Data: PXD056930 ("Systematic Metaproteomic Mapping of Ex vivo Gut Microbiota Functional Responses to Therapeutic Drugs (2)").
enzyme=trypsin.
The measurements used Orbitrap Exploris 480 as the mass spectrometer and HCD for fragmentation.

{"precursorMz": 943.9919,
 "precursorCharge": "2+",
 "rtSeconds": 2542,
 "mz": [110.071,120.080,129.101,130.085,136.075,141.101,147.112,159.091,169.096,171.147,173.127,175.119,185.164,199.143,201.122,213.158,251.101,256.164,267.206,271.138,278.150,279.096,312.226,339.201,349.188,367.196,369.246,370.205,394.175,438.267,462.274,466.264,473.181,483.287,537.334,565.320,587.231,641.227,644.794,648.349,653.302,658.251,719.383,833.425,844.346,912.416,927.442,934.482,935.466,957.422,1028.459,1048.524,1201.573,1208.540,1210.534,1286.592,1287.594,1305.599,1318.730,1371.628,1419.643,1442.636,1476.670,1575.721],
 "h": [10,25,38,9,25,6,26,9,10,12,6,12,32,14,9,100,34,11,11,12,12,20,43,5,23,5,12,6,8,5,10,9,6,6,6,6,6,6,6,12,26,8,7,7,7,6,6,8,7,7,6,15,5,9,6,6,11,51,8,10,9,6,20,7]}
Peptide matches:
  VLVVGNPC(cam)NTNAWIAMK [0.90]
Modified residues: carbamidomethylation on C8
Chemical formula: C83H135N23O23S2
Calculated mass: 1885.9543 Da
Bond coverage: 15 of 16
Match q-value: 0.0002
Measured neutral mass: 1885.969 Da
Explained peaks: 213.158 (b2); 1305.599 (y11); 312.226 (b3); 129.101 (y1-H2O); 185.164 (a2); 653.302 (y11(2+)); 147.112 (y1); 349.188 (y3); 1476.670 (y13); 1048.524 (y9); 199.143 (internal VV); 648.349 (y5); 171.147 (internal VV-CO); 369.246 (internal LVVG); 271.138 (internal VGN); 278.150 (y2); 1287.594 (y11-H2O); 256.164 (internal VVG); 462.274 (y4); 159.091 (imm(W)); 130.085 (y1-NH3); 1208.540 (y10); 1419.643 (y12); 934.482 (y8); 719.383 (y6); 833.425 (y7); 1575.721 (y14); 935.466 (precursor-NH3(2+)); 370.205 (internal VVGN); 473.181 (internal PC(cam)NT); 644.794 (y11-NH3(2+)); 565.320 (b6-NH3)